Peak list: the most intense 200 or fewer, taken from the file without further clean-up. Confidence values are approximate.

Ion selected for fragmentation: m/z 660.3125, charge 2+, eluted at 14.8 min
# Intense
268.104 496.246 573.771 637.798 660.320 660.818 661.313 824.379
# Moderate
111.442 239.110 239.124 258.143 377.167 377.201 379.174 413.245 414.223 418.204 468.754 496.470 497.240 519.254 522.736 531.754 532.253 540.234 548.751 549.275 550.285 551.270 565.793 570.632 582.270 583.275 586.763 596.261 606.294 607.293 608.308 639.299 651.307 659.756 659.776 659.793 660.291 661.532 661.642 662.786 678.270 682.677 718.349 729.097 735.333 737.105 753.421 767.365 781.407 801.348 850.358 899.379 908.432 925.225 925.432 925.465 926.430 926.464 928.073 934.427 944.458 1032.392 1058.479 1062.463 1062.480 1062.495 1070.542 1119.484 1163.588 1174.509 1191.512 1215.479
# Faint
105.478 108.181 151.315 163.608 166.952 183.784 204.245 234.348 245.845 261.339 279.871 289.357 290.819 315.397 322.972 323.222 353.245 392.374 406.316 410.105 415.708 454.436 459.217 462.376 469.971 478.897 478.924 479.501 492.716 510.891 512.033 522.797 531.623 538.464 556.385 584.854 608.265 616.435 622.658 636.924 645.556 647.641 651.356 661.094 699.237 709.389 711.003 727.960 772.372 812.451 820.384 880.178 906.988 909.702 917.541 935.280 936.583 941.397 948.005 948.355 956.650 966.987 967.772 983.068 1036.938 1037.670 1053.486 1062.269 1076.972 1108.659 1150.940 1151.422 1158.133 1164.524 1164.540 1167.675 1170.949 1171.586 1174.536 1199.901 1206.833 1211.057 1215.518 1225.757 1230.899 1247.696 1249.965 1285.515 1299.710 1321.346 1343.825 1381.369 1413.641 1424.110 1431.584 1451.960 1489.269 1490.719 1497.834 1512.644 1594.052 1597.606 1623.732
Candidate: [Carbamidomethyl]-VTHTGQVYDDK (confidence 0.85); else anything else (confidence 0.15)
Modifications: carbamidomethylation on the N-terminus
Molecular formula: C56H86N16O21
Mass error: -3.7 ppm
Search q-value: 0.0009
Protein's organism: Homo sapiens
Neutral mass: 1318.610 Da
Fragment annotation: b2 = 258.143 | y3 = 377.167 | b4 = 496.246 | y9-H2O^2 = 522.736 | y9^2 = 531.754 | y9^2 iso1 = 532.253 | y4 = 540.234 | y10^2 = 582.270 | y5 = 639.299 | parent-H2O^2 = 651.307 | parent^2 = 660.320 | parent^2 iso1 = 660.818 | y6 = 767.365 | y7 = 824.379 | y8 = 925.432 | b8-H2O = 925.465 | y8 iso1 = 926.430 | b9 = 1058.479 | y9 = 1062.480

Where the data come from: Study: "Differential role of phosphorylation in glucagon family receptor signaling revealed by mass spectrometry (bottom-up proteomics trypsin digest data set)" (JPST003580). The sample was sourced from Homo sapiens. Sample details: strain: FreeStyle 293-F; material: cells; treatment: vehicle (DMSO); time: 10 min. Protease used: trypsin.